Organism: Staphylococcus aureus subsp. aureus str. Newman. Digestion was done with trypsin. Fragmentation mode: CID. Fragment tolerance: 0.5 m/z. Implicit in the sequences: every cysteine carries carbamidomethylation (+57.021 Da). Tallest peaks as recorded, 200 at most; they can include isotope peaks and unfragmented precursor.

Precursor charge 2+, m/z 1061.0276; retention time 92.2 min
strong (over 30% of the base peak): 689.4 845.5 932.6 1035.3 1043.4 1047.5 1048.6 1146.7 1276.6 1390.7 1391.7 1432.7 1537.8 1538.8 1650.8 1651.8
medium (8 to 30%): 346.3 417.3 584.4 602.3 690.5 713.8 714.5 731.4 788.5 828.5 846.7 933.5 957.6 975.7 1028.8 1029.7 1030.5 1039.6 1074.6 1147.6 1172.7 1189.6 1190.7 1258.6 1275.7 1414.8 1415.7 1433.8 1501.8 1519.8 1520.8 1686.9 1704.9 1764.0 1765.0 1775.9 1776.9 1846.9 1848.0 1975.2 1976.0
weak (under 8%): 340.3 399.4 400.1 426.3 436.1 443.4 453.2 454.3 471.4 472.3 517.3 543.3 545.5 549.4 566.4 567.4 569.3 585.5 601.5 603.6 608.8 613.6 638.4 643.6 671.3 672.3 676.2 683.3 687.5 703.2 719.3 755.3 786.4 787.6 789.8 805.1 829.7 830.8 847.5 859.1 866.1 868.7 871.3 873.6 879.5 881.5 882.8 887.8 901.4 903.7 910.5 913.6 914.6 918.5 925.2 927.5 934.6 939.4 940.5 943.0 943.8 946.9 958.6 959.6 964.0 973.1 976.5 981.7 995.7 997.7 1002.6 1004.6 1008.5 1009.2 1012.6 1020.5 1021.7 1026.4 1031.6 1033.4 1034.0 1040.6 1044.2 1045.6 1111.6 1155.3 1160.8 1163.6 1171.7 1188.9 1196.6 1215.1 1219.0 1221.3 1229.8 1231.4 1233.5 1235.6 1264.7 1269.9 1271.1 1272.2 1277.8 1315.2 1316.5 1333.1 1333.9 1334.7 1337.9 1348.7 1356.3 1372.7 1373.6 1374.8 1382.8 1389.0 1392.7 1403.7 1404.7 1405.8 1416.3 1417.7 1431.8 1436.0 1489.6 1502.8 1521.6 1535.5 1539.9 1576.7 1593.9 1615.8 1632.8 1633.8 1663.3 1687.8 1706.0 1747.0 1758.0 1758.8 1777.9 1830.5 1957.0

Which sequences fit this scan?
1. GQTAILFDEVDSGVSGQAAQK: 0.99

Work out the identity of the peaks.
y11 at 1047.5; y7 at 689.4; y10 at 932.6; y15 at 1537.8; y14 at 1390.7; y16 at 1650.8; y9 at 845.5; y14 13C at 1391.7; y16 13C at 1651.8; b12 at 1276.6; b14 at 1432.7; y11 13C at 1048.6; y15 13C at 1538.8; y12 at 1146.7; y13 at 1275.7; b14 13C at 1433.8; y12 13C at 1147.6; b11 at 1189.6; y7 13C at 690.5; b7 at 731.4; y6 at 602.3; b15 at 1519.8; b14-H2O at 1414.8; y10 13C at 933.5; y8 at 788.5; b11 13C at 1190.7; b17 at 1704.9; y11-NH3 at 1030.5; b19 at 1846.9; b18 at 1775.9; y4 at 417.3; b9 at 975.7; b10 at 1074.6; b12-H2O or y13-NH3 at 1258.6; b6 at 584.4; b18 13C at 1776.9; b15-H2O at 1501.8; b7-NH3 at 714.5; b8-H2O or y9-NH3 at 828.5; b17-H2O at 1686.9; b9-H2O at 957.6; b15 13C at 1520.8; y3 at 346.3; b19 13C at 1848.0; y17 at 1764.0; y17 13C at 1765.0; y16-NH3 at 1633.8; b5 at 471.4; b18-NH3 at 1758.8; b16 at 1576.7; b6-H2O at 566.4; b17 13C at 1706.0; b9 13C at 976.5; b12 13C at 1277.8; y16-H2O at 1632.8; y14-H2O at 1372.7; b11-H2O at 1171.7; y11-NH3 13C at 1031.6; b5-H2O at 453.2; y5 at 545.5; b20-H2O at 1957.0

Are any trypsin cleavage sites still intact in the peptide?
No missed cleavages.

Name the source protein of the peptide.
DNA repair protein RecN (recN, A0A0H3KCW4), residues 453 to 473.

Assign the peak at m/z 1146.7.
Identity of m/z 1146.7: y12 - the last 12 residues (VDSGVSGQAAQK), charge 1+.